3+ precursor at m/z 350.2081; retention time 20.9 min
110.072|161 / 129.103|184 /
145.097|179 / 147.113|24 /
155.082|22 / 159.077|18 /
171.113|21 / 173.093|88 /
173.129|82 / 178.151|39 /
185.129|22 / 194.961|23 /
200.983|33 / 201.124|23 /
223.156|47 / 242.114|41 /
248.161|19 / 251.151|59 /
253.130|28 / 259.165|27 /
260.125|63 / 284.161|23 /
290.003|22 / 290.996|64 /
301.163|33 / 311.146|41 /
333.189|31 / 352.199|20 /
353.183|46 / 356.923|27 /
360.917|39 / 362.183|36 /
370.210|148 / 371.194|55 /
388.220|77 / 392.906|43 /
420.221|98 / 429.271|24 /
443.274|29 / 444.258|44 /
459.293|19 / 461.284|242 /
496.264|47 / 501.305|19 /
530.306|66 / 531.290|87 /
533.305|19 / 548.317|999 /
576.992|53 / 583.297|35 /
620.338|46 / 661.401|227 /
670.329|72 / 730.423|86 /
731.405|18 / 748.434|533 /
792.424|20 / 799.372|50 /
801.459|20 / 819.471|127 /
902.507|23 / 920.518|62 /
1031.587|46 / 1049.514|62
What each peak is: y1 (147.113), y2 (248.161), y4 (461.284), y5 (548.317), y6 (661.401), y7 (748.434), y8 (819.471), y9 (920.518), b4 (388.220), b5 (501.305), b8 (801.459), b9 (902.507), y1-H2O (129.103), y4-H2O (443.274), y4-NH3 (444.258), y5-H2O (530.306), y5-NH3 (531.290), y7-H2O (730.423), y7-NH3 (731.405), b3-NH3 (284.161), b4-H2O (370.210), b4-NH3 (371.194), internal TA-CO (145.097), internal TA-H2O (155.082), internal AS (159.077), internal TA (173.093), internal SL-CO (173.129), internal SL (201.124), internal TAS-H2O (242.114), internal TAS (260.125), internal SGR (301.163)
Ranking: {"KTASLSGRTK": "99%"}
Modifications: none | Intensity explained: 72% | Backbone bonds with an ion: 8 of 9 | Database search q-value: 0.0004 | Order not shown by the fragments: G7-R8

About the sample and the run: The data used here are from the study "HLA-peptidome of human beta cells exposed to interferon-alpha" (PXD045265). Sample source (organism): Homo sapiens. Conditions of this sample: strain: ECN90 beta-cell line; material: pancreatic beta cells; treatment: interferon-alpha; fraction: even HPLC fractions pool. Take into account that no protease digestion was applied to these peptides. Analysis was carried out on Q Exactive HF.